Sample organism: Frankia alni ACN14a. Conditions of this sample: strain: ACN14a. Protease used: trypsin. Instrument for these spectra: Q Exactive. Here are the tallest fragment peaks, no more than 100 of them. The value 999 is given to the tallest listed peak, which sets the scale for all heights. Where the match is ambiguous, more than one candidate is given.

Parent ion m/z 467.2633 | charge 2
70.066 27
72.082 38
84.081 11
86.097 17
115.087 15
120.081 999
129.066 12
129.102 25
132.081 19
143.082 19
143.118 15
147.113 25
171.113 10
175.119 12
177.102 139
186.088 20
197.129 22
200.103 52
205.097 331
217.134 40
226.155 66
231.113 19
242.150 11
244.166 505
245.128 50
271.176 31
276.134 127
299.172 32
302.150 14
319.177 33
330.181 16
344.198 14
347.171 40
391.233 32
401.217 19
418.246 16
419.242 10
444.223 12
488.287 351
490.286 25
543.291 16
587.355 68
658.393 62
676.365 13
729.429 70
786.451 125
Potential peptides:
* FGAAVPFPK 99%
Modifications: none
Theoretical neutral mass: 932.5120 Da
Explained intensity: 93%
Protein match: 3-hydroxyacyl-CoA dehydrogenase type II (Short-chain type dehydrogenase/reductase) (FRAAL3518, Q0RJZ9)
Measured neutral mass: 932.512 Da
Matched peaks: 70.07: P immonium, 72.08: V immonium, 84.08: K-NH3 immonium, 115.09: int. AA-CO, 120.08: F immonium, 129.07: int. GA, 129.10: y1-H2O, 143.08: int. AA, 143.12: int. AV-CO, 147.11: y1, 171.11: int. AV, 177.10: a2, 197.13: int. VP, 200.10: int. GAA, 205.10: b2, 217.13: int. PF-CO, 226.16: y2-H2O, 242.15: int. AAV, 244.17: y2, 245.13: int. PF, 276.13: b3, 299.17: int. GAAV, 319.18: a4, 344.20: int. VPF, 347.17: b4, 391.23: y3, 488.29: y4, 543.29: b6, 587.36: y5, 658.39: y6, 729.43: y7, 786.45: y8